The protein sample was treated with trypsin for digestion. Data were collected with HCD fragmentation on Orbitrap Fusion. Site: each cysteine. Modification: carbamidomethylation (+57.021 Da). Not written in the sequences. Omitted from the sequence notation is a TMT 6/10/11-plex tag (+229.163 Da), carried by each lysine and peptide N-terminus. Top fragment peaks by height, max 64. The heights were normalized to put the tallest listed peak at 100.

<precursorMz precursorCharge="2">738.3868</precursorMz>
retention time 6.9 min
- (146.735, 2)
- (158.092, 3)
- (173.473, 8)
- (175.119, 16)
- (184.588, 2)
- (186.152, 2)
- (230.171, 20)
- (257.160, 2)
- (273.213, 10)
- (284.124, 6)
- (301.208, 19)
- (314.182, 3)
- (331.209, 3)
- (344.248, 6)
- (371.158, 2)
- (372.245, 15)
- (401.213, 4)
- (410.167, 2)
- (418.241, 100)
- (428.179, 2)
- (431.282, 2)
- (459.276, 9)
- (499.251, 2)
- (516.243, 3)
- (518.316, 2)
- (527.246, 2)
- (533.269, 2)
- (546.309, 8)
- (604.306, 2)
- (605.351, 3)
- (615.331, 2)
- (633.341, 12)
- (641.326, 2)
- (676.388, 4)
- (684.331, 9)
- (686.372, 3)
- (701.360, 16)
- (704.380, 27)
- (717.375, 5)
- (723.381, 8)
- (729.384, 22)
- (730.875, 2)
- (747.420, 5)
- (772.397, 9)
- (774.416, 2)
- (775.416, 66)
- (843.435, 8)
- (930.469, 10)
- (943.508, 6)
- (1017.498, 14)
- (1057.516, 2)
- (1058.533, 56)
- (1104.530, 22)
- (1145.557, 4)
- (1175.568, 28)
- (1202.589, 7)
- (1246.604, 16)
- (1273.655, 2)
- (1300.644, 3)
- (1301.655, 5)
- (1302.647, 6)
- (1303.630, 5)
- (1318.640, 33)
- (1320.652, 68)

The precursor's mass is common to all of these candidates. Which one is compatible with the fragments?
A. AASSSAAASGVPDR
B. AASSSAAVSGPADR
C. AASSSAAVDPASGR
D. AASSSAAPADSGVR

Candidate D. How many b and y ions match? 16 for A, 16 for B, 16 for C and 24 for D.

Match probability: 0.99
Marked peaks: 158.092 is y1-NH3 | 175.119 is y1 | 230.171 is intact tag | 257.160 is y2-NH3 | 273.213 is a1 | 284.124 is PAD internal | 301.208 is b1 | 314.182 is y3-NH3 | 331.209 is y3 | 344.248 is a2 | 371.158 is PADS internal | 372.245 is b2 | 401.213 is y4-NH3 | 418.241 is y4 | 428.179 is PADSG internal | 431.282 is a3 | 459.276 is b3 | 516.243 is y5-NH3 | 518.316 is a4 | 527.246 is PADSGV internal | 533.269 is y5 | 546.309 is b4 | 604.306 is y6 | 605.351 is a5 | 615.331 is b5-H2O | 633.341 is b5 | 676.388 is a6 | 684.331 is y7-NH3 | 686.372 is b6-H2O | 701.360 is y7 | 704.380 is b6 | 729.384 is prec-H2O++ | 747.420 is a7 | 772.397 is y8 | 775.416 is b7 | 843.435 is y9 | 930.469 is y10 | 943.508 is b9 | 1017.498 is y11 | 1058.533 is b10 | 1104.530 is y12 | 1145.557 is b11 | 1175.568 is y13 | 1202.589 is b12 | 1273.655 is a13 | 1301.655 is b13 | 1302.647 is b13 isotope